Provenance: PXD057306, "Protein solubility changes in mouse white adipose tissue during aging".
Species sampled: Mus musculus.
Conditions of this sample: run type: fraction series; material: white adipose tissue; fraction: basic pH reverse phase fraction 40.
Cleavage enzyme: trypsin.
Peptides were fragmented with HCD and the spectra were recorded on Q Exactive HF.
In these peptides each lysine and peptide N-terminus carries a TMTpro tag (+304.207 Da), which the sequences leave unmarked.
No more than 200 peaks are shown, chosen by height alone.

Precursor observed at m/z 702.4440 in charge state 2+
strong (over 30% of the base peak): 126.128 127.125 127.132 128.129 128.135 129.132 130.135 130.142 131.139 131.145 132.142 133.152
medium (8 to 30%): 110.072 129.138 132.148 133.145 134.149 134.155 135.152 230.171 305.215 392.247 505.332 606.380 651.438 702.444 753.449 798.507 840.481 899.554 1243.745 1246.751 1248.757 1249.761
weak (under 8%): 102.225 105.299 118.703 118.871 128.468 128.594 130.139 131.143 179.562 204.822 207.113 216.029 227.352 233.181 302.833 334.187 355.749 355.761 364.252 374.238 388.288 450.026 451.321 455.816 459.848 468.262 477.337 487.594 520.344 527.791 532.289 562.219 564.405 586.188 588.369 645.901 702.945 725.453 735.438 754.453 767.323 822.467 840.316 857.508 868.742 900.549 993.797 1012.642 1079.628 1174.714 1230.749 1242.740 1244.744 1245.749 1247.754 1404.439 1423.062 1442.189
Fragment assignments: 126.128 = reporter ion, 127.132 = reporter ion, 130.135 = reporter ion, 130.142 = reporter ion, 132.142 = reporter ion, 127.125 = reporter ion, 129.132 = reporter ion, 131.145 = reporter ion, 128.135 = reporter ion, 128.129 = reporter ion, 131.139 = reporter ion, 133.152 = reporter ion, 135.152 = reporter ion, 134.155 = reporter ion, 129.138 = reporter ion, 702.444 = parent 2+, 133.145 = reporter ion, 392.247 = b1, 134.149 = reporter ion, 606.380 = b3, 651.438 = y3, 840.481 = b5, 132.148 = reporter ion, 899.554 = y5, 505.332 = b2, 305.215 = intact tag, 753.449 = b4, 798.507 = y4, 702.945 = parent 2+ isotope, 1012.642 = y6, 564.405 = y2, 725.453 = a4, 588.369 = b3-H2O, 477.337 = a2, 130.139 = reporter ion, 131.143 = reporter ion, 735.438 = b4-H2O, 754.453 = b4 isotope, 822.467 = b5-H2O, 364.252 = a1
Interpretation: SITFSKL - near certain
Mods: only the fixed ones
Precursor mass error: +3.8 ppm
Source protein: Delta(3,5)-Delta(2,4)-dienoyl-CoA isomerase, mitochondrial (Ech1, O35459)